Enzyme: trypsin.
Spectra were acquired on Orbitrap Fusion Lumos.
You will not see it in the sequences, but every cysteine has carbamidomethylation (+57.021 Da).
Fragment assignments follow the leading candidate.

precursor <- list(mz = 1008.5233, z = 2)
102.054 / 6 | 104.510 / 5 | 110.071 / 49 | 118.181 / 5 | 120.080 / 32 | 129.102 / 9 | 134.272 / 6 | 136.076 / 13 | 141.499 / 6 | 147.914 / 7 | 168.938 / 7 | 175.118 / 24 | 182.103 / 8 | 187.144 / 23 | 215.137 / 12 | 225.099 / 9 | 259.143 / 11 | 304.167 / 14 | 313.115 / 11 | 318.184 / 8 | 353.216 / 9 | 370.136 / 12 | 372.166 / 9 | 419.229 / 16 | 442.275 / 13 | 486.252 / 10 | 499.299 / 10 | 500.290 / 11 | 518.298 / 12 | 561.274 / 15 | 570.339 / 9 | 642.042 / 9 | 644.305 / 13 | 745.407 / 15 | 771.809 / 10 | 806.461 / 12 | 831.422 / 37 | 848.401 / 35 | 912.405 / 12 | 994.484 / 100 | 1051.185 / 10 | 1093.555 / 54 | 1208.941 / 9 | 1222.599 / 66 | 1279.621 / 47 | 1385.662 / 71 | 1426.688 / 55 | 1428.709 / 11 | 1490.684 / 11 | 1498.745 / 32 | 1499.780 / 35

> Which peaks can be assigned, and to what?
175.118 [y1 +R], 442.275 [y4 +PAV], 499.299 [y5 +G], 570.339 [y6 +A], 831.422 [y9 +SSS], 994.484 [y10 +Y], 1093.555 [y11 +V], 1222.599 [y12 +E], 1385.662 [y13 +Y], 1498.745 [y14 +L], 215.137 [b2 +TL], 419.229 [b4 +FG], 518.298 [b5 +V], 500.290 [b5-H2O], 1428.709 [b13-H2O], 187.144 [a2], 102.054 [immonium E], 120.080 [immonium F], 136.076 [immonium Y]

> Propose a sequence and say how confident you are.
1) TLFGVLYEVYSSSAGPAVR - 99%